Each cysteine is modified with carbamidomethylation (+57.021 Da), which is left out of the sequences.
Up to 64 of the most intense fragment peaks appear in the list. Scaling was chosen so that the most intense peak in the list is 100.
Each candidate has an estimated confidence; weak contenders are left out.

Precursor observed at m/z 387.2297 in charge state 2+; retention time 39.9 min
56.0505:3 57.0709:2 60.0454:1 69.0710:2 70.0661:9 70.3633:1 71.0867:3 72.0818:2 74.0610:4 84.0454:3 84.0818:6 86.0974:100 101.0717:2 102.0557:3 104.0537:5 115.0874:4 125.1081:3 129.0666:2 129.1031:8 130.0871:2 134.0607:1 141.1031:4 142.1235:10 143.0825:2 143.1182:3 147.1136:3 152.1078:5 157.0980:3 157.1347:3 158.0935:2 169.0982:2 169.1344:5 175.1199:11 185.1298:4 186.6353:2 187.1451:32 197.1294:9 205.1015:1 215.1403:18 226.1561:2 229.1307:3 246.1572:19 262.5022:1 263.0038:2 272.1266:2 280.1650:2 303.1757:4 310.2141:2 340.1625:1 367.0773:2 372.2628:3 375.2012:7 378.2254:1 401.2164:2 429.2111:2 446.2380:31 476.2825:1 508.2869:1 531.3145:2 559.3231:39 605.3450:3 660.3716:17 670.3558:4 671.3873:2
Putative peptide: LTIAEAR 99%
Intensity explained: 71%
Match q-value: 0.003
Precursor neutral mass: 772.445 Da
Order taken from the database: none
Peak identities:
56.0505 3 unknown
57.0709 2 unknown
60.0454 1 unknown
69.0710 2 unknown
70.0661 9 unknown
70.3633 1 unknown
71.0867 3 unknown
72.0818 2 unknown
74.0610 4 T immonium
84.0454 3 E-H2O immonium
84.0818 6 unknown
86.0974 100 L/I immonium
101.0717 2 unknown
102.0557 3 E immonium
104.0537 5 unknown
115.0874 4 unknown
125.1081 3 unknown
129.0666 2 unknown
129.1031 8 unknown
130.0871 2 unknown
134.0607 1 unknown
141.1031 4 unknown
142.1235 10 unknown
143.0825 2 unknown
143.1182 3 unknown
147.1136 3 unknown
152.1078 5 unknown
157.0980 3 unknown
157.1347 3 IA-CO internal
158.0935 2 y1-NH3
169.0982 2 unknown
169.1344 5 unknown
175.1199 11 y1
185.1298 4 IA internal
186.6353 2 unknown
187.1451 32 a2
197.1294 9 b2-H2O
205.1015 1 unknown
215.1403 18 b2
226.1561 2 unknown
229.1307 3 y2-NH3
246.1572 19 y2
262.5022 1 unknown
263.0038 2 unknown
272.1266 2 AEA internal
280.1650 2 y5^2
303.1757 4 unknown
310.2141 2 b3-H2O
340.1625 1 unknown
367.0773 2 unknown
372.2628 3 unknown
375.2012 7 y3
378.2254 1 parent-H2O^2
401.2164 2 unknown
429.2111 2 y4-NH3
446.2380 31 y4
476.2825 1 unknown
508.2869 1 unknown
531.3145 2 unknown
559.3231 39 y5
605.3450 3 unknown
660.3716 17 y6
670.3558 4 unknown
671.3873 2 unknown

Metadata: Proteolysis: trypsin. The instrument in this experiment was Q Exactive.